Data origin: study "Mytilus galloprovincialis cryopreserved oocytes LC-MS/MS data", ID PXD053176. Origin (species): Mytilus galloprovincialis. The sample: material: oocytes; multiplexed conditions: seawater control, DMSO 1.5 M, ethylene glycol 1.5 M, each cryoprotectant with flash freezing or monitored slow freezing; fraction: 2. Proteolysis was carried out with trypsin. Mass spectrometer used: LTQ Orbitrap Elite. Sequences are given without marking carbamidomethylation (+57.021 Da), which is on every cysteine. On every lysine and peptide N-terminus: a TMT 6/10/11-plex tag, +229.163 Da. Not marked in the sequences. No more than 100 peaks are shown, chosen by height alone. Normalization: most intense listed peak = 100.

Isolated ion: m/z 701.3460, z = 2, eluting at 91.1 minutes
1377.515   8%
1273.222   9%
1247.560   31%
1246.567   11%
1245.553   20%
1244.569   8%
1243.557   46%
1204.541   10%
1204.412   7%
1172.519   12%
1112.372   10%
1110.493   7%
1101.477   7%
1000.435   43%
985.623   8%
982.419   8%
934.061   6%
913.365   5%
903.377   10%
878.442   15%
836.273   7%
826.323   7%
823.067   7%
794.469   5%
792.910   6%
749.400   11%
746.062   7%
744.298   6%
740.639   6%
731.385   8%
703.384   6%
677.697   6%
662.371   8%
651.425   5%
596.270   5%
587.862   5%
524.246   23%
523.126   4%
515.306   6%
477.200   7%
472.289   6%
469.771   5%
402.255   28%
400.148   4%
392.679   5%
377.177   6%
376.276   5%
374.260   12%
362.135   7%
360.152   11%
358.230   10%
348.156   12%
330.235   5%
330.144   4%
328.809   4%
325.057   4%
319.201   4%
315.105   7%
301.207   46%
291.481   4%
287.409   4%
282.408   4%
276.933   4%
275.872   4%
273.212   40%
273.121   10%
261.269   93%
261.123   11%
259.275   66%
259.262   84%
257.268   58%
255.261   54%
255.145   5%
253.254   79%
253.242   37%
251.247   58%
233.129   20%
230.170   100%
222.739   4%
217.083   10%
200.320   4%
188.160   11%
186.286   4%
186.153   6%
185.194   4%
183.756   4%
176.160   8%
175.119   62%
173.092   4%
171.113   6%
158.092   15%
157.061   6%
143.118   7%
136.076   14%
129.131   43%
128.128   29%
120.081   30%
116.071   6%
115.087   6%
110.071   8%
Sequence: ATPYSEFSDR
Assignment confidence: near certain, 99%
Chemical formula: C59[13C]4H93N14[15N]O21
Precursor error: -0.0 ppm
Matched intensity: 37%
Backbone bonds with an ion: 8 of 9
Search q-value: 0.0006
Protein match: Palmitoyltransferase (MGAL_10B023088, A0A8B6EBY7)
Residues: 28-37
Protein's organism: Mytilus galloprovincialis
Measured neutral mass: 1400.677 Da
Ions assigned: intact tag at 230.170 | y(1) at 175.119 | b(1) at 301.207 | reporter at 129.131 | y(8) at 1000.435 | a(1) at 273.212 | imm(F) at 120.081 | reporter at 128.128 | b(2) at 402.255 | y(4) at 524.246 | b(6) at 878.442 | y(1)-NH3 at 158.092 | imm(Y) at 136.076 | a(2) at 374.260 | PYS internal at 348.156 | b(5) at 749.400 | y(3)-NH3 at 360.152 | y(7) at 903.377 | y(2)-NH3 at 273.121 | b(5)-H2O at 731.385 | b(4) at 662.371 | y(8)-H2O at 982.419 | y(9) at 1101.477 | PYSE internal at 477.200 | y(3) at 377.177 | PYS-H2O internal at 330.144